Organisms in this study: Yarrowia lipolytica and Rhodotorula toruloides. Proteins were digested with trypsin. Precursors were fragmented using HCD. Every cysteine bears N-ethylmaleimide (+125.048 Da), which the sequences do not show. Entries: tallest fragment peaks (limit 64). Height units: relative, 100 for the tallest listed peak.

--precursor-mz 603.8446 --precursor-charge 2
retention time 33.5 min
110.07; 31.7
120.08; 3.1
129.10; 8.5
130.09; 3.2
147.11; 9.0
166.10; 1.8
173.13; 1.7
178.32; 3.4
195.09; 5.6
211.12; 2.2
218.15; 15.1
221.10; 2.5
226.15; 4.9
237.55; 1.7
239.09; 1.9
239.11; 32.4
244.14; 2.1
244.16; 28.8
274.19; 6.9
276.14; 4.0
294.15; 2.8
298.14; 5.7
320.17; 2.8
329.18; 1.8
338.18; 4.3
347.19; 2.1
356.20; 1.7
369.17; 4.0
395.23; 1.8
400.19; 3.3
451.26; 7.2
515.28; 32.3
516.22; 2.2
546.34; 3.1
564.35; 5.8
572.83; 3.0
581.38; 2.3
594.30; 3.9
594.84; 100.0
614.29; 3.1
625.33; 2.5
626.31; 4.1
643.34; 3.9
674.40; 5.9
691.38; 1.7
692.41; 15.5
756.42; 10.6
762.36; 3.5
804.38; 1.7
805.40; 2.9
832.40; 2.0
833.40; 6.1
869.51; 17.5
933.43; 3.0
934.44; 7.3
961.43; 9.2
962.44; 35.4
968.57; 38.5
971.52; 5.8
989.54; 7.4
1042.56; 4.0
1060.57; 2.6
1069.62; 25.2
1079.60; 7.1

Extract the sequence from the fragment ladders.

The precursor ion (m/z 603.8446, charge 2+) has a neutral mass of 1205.675 Da.

From the C-terminus, the y series, with water plus one proton (19.018) as its origin:
y1 147.11: +128.09 = K
y2 218.15: +71.04 = A
y3 347.19: +129.04 = E
y5 515.28: +168.09 = a mass that would fit A + P
y6 643.34: +128.06 = Q
y7 756.42: +113.08 = L/I
y8 869.51: +113.09 = L/I
y9 968.57: +99.06 = V
y10 1069.62: +101.05 = T
Whole peptide (MH+) minus the last y ion: 137.06 = H

Reading from the N-terminal end, the b series starts at a proton (1.007):
b2 239.11: +238.10 = a mass that would fit H + T
b3 338.18: +99.07 = V
b4 451.26: +113.08 = L/I
b5 564.35: +113.09 = L/I
b6 692.41: +128.06 = Q
b? 989.54: +297.13 = a gap (residues unknown)
b? 1060.57: +71.03 = A
Whole peptide (MH+, less water) minus the last b ion: 128.10 = K

That gives HTVLLQ[168.09]EAK; these steps do not settle the rest. Read L as L or I.

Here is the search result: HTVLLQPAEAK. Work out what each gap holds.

PA weighs 168.090, for the gap of 168.09.
Whole peptide: calculated 1205.677 Da, measured 1205.675.

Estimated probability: 99%
Annotated peaks: imm(H) at 110.07, y1-H2O at 129.10, y1-NH3 at 130.09, y1 at 147.11, a2 at 211.12, y2 at 218.15, b2-H2O at 221.10, b2 at 239.11, internal-PAE at 298.14, b3-H2O at 320.17, y3-H2O at 329.18, b3 at 338.18, y3 at 347.19, internal-PAEA at 369.17, b7²⁺ at 395.23, b4 at 451.26, y5 at 515.28, b5-H2O at 546.34, b5 at 564.35, p-H2O²⁺ at 594.84, y6-H2O at 625.33, y6-NH3 at 626.31, y6 at 643.34, b6-H2O at 674.40, b6 at 692.41, y7 at 756.42, y8 at 869.51, y9 at 968.57, b9-H2O at 971.52, b9 at 989.54, b10-H2O at 1042.56, b10 at 1060.57, y10 at 1069.62